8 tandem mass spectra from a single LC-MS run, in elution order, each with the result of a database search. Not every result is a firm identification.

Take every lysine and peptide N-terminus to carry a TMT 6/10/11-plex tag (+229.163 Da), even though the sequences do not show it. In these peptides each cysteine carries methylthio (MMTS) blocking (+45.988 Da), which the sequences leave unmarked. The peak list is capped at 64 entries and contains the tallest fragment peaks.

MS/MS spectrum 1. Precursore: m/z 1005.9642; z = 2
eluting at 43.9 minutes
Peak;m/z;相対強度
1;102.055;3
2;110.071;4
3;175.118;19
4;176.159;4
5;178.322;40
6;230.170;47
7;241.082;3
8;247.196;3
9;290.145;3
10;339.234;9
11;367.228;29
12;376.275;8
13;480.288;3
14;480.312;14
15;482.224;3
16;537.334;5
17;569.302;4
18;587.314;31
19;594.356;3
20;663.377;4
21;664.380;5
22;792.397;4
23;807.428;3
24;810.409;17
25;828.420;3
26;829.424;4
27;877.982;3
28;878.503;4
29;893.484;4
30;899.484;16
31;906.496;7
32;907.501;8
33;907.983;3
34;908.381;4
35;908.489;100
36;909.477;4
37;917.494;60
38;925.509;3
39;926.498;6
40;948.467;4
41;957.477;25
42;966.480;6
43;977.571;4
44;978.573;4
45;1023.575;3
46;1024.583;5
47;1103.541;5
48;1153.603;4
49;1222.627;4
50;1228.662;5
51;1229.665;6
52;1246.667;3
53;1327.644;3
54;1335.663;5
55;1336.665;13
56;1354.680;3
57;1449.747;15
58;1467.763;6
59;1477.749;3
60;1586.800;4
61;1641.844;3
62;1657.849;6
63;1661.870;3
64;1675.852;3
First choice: HLGGS(+79.97)GSVVPGS(+79.97)PSLDR
Certainty: 55%
Alternatives: HLGGSGS(+79.97)VVPGS(+79.97)PSLDR, 35%; HLGGS(+79.97)GSVVPGSPS(+79.97)LDR, 5%
Species: Mus musculus
Identified fragments (first sequence): 175.118 (y1), 290.145 (y2), 587.314 (y5), 908.381 (y8), 367.228 (b1), 480.312 (b2), 537.334 (b3), 594.356 (b4), 1103.541 (b9), 569.302 (y5-H2O), 810.409 (y8-H3PO4), 909.477 (y9-H3PO4), 663.377 (b5-H3PO4), 807.428 (b7-H3PO4), 906.496 (b8-H3PO4), 339.234 (a1), 110.071 (Imm-H), 230.170 (whole tag), 907.501 (b8-H3PO4 isotope)

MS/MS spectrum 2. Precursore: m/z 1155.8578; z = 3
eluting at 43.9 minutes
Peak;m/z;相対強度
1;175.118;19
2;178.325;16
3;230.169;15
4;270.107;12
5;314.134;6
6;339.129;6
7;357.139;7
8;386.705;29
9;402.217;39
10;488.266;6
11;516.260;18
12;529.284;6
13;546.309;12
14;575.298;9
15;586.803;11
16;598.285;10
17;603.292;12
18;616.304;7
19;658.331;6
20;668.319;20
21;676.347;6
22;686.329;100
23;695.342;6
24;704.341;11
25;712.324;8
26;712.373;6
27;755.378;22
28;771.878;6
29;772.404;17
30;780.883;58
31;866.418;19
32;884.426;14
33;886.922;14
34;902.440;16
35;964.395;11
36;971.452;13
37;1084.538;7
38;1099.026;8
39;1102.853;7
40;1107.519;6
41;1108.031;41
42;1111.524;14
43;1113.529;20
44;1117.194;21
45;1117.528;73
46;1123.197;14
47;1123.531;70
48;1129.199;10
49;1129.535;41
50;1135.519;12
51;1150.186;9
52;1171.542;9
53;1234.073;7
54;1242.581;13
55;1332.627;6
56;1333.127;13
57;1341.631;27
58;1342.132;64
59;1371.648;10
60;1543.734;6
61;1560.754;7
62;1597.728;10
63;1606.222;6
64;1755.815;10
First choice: GDGGSTPTPGDS(+79.97)LQNPDTASEALSEPESQRR
Certainty: 40%
Alternatives: GDGGSTPT(+79.97)PGDSLQNPDTASEALSEPESQRR, 35%; GDGGST(+79.97)PTPGDSLQNPDTASEALSEPESQRR, 15%
Species: Mus musculus
Identified fragments (first sequence): 175.118 (y1), 546.309 (y4), 772.404 (y6), 386.705 (y6++), 586.803 (y10++), 1560.754 (y14), 780.883 (y14++), 886.922 (y16++), 402.217 (b2), 516.260 (b4), 603.292 (b5), 704.341 (b6), 902.440 (b8), 1171.542 (b11), 529.284 (y4-NH3), 658.331 (y5-NH3), 755.378 (y6-NH3), 971.452 (y8-NH3), 1084.538 (y9-NH3), 1371.648 (y12-NH3), 1543.734 (y14-NH3), 771.878 (y14-H2O++), 1755.815 (y16-NH3), 1099.026 (y20-H3PO4++), 1332.627 (y25-H3PO4++), 686.329 (b6-H2O), 884.426 (b8-H2O), 488.266 (a4), 575.298 (a5), 676.347 (a6), 1123.197 (p-H3PO4+++), 1150.186 (p-NH3+++), 270.107 (int(PGD)), 314.134 (int(PDT)), 230.169 (whole tag), 1333.127 (y25-H3PO4++ isotope)

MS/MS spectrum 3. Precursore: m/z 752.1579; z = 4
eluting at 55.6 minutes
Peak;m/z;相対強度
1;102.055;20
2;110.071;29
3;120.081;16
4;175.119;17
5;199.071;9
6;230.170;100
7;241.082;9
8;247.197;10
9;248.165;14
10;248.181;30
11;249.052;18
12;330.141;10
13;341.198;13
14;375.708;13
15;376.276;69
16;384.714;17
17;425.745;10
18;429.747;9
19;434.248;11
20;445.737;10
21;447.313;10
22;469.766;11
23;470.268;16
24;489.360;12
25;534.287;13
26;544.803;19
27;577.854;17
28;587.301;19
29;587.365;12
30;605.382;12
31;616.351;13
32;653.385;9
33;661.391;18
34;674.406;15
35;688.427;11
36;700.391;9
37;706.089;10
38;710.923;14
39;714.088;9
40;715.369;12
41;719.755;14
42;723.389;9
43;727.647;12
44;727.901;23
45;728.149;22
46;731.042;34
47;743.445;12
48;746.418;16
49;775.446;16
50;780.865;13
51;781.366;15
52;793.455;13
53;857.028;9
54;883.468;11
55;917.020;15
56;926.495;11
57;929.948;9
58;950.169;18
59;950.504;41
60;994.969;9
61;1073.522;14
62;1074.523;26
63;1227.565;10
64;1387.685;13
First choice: ELTERAEDEEEINAELTAKK
Certainty: 90%
Species: Mus musculus | Order not shown by the fragments: E1-R5, A6-D8, I12-A14, E15-K19
Identified fragments: 376.276 (y1), 917.020 (y12++), 429.747 (b5++), 587.301 (b8++), 780.865 (b11++), 929.948 (b14++), 102.055 (Imm-E), 230.170 (whole tag), 781.366 (b11++ isotope)

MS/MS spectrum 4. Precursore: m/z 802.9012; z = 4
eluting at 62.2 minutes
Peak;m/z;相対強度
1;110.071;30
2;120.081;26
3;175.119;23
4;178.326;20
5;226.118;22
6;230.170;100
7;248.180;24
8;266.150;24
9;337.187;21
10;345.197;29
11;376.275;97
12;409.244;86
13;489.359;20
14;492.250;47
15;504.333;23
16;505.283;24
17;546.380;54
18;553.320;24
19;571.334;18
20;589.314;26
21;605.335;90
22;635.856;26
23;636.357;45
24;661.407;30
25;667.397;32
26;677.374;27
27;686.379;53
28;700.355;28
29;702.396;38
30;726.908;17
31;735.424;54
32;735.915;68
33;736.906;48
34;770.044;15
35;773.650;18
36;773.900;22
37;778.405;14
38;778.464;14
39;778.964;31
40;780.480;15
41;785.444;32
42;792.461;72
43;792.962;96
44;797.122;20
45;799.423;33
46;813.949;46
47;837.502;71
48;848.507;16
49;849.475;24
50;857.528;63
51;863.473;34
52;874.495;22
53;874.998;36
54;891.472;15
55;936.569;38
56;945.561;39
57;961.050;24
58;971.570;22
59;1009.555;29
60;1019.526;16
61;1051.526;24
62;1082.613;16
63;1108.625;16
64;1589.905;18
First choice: CIIPNETKS(+79.97)PGVM(+15.99)DNPLVM(+15.99)HQLR
Certainty: 75%
Alternatives: CIIPNET(+79.97)KSPGVM(+15.99)DNPLVM(+15.99)HQLR, 20%
Species: Mus musculus
Identified fragments (first sequence): 175.119 (y1), 553.320 (y4), 700.355 (y5), 799.423 (y6), 1009.555 (y8), 505.283 (y8++), 492.250 (b2), 605.335 (b3), 636.357 (y5-CH4SO), 735.424 (y6-CH4SO), 848.507 (y7-CH4SO), 945.561 (y8-CH4SO), 736.906 (b9-H3PO4++), 863.473 (b12-H3PO4++), 1051.526 (b15-H3PO4++), 778.405 (p-H3PO4++++), 702.396 (int(NETK)), 110.071 (Imm-H), 230.170 (whole tag)

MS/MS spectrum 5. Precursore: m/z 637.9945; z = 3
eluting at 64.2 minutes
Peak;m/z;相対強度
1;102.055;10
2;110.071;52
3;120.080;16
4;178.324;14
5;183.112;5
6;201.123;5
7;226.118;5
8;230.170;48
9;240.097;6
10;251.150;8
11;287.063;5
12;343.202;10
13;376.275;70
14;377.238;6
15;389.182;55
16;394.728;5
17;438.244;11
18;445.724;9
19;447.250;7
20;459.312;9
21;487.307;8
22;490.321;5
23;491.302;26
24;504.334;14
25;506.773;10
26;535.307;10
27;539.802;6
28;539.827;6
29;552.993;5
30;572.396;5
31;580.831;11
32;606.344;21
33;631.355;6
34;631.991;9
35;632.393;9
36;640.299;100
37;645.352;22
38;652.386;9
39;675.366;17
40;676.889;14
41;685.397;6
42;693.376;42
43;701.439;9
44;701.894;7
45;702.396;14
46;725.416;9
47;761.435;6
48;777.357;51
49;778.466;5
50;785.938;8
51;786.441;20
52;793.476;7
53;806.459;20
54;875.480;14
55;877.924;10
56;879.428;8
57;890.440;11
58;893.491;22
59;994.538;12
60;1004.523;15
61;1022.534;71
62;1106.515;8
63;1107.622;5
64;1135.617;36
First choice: GTFASLSELHCDK
Certainty: 99%
Order not shown by the fragments: G1-F3
Identified fragments: 376.275 (y1), 491.302 (y2), 640.299 (y3), 777.357 (y4), 389.182 (y4++), 890.440 (y5), 445.724 (y5++), 1106.515 (y7), 535.307 (b3), 606.344 (b4), 693.376 (b5), 806.459 (b6), 893.491 (b7), 1022.534 (b8), 1135.617 (b9), 675.366 (b5-H2O), 875.480 (b7-H2O), 1004.523 (b8-H2O), 778.466 (a6), 994.538 (a8), 1107.622 (a9), 631.991 (p-H2O+++), 183.112 (int(SL-H2O)), 201.123 (int(SL)), 251.150 (int(LH)), 287.063 (int(HC)), 102.055 (Imm-E), 110.071 (Imm-H), 120.080 (Imm-F), 230.170 (whole tag)

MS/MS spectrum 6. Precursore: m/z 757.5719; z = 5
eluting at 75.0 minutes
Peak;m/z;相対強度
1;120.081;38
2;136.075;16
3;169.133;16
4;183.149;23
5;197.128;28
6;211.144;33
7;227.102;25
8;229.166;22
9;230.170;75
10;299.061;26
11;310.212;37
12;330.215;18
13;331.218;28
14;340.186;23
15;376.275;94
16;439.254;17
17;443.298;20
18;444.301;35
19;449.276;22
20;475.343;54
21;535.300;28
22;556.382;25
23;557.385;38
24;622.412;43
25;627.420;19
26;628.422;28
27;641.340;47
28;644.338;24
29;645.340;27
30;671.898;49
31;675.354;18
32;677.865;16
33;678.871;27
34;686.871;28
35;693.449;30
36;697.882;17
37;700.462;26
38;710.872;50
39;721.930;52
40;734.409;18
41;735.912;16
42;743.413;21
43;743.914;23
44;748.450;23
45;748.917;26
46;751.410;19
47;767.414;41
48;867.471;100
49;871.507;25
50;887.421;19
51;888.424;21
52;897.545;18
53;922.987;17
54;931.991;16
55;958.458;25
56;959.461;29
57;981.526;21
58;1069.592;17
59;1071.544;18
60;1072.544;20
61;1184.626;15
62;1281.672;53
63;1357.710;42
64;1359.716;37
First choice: Y(+79.97)AS(+79.97)ICQQNGIVPIVEPEILPDGDHDLKR
Certainty: 90%
Order not shown by the fragments: Y1-I13, P16-I18, G22-D23, H24-R28
Identified fragments: 897.545 (y5), 449.276 (y5++), 1069.592 (y7), 535.300 (y7++), 1184.626 (y8), 1281.672 (y9), 641.340 (y9++), 697.882 (y10++), 867.471 (y13++), 931.991 (y14++), 981.526 (y15++), 922.987 (y14-H2O++), 310.212 (int(IVP)), 340.186 (int(PEI)), 439.254 (int(PIVE)), 136.075 (Imm-Y), 230.170 (whole tag)

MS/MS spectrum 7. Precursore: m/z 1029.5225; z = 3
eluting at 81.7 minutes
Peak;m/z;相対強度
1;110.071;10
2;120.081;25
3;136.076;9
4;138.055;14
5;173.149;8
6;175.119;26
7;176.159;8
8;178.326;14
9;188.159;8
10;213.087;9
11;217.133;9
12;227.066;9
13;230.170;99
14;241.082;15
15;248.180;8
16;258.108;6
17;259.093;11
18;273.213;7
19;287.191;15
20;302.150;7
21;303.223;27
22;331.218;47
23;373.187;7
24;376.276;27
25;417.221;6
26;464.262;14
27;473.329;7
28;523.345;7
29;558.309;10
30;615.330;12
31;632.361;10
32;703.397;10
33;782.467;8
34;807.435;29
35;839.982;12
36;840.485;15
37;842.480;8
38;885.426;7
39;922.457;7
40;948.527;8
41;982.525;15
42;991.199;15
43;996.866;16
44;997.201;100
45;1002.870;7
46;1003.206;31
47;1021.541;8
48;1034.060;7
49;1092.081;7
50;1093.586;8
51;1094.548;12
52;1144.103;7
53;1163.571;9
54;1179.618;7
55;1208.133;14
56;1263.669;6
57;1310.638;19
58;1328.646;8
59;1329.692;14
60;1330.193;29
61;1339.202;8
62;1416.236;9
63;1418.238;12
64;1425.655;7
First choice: TPFGAYGGLLKDFS(+79.97)ATDLTEFAAR
Certainty: 95%
Species: Mus musculus | Order not shown by the fragments: P2-G4, Y6-L9, L10-K11, F13-S14, A15-T16, L18-E20, F21-A23
Identified fragments: 175.119 (y1), 464.262 (y4), 807.435 (y7), 922.457 (y8), 1094.548 (y10), 331.218 (b1), 632.361 (b4), 703.397 (b5), 1093.586 (b9), 782.467 (b11++), 839.982 (b12++), 1163.571 (y11-H3PO4), 1310.638 (y12-H3PO4), 1425.655 (y13-H3PO4), 1329.692 (y23-H3PO4++), 1034.060 (b16-H3PO4++), 303.223 (a1), 996.866 (p-H3PO4+++), 302.150 (int(PFG)), 373.187 (int(PFGA)), 120.081 (Imm-F), 136.076 (Imm-Y), 230.170 (whole tag), 840.485 (b12++ isotope), 1330.193 (y23-H3PO4++ isotope)

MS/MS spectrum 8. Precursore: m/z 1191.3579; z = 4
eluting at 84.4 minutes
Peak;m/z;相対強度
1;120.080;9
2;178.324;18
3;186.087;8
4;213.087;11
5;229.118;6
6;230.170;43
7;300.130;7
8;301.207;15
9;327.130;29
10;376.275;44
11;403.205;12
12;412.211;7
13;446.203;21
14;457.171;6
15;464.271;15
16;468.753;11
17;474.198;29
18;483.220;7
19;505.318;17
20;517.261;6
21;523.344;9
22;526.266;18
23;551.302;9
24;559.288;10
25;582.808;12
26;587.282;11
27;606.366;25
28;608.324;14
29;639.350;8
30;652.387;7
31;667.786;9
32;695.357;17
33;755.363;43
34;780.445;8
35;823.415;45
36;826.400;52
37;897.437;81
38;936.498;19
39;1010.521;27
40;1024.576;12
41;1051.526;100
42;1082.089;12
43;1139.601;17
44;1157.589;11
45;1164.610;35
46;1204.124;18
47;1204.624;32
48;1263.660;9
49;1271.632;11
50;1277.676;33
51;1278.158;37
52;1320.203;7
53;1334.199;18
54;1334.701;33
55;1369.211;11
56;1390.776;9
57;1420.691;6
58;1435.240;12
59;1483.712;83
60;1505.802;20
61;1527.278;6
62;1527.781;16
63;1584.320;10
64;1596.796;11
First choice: AYSGSQIDILIDQGKDDEFLSNGQLLPDNFIAACTEK
Certainty: 99%
Species: Mus musculus | Order not shown by the fragments: Q13-K15, F19-L20, S21-Q24, P27-D28
Identified fragments: 376.275 (y1), 505.318 (y2), 606.366 (y3), 755.363 (y4), 826.400 (y5), 897.437 (y6), 1010.521 (y7), 1157.589 (y8), 1271.632 (y9), 1483.712 (y11), 1596.796 (y12), 301.207 (b1), 464.271 (b2), 551.302 (b3), 608.324 (b4), 695.357 (b5), 823.415 (b6), 936.498 (b7), 1051.526 (b8), 1164.610 (b9), 1390.776 (b11), 1505.802 (b12), 1024.576 (b15++), 1082.089 (b16++), 1139.601 (b17++), 1204.124 (b18++), 1334.199 (b20++), 1527.278 (b24++), 1527.781 (y23-H2O++), 1369.211 (b21-NH3++), 186.087 (int(QG)), 213.087 (int(PD)), 229.118 (int(ID)), 300.130 (int(NGQ)), 327.130 (int(PDN)), 474.198 (int(PDNF)), 587.282 (int(PDNFI)), 120.080 (Imm-F), 230.170 (whole tag), 1204.624 (b18++ isotope), 1334.701 (b20++ isotope)

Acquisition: The sample is from Mus musculus. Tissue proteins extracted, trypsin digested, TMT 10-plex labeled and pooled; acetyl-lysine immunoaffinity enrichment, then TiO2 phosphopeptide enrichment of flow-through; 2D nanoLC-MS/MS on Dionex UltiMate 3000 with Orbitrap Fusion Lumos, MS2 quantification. Sample details: strain: C57BL/6J; material: quadriceps muscle; extract: TiO2 phosphopeptide enrichment (acetyl-lysine flow-through); sex: female; mixed groups: young, aged, aged + Corylin, pooled reference. Digestion: trypsin. Recorded on Orbitrap Fusion Lumos.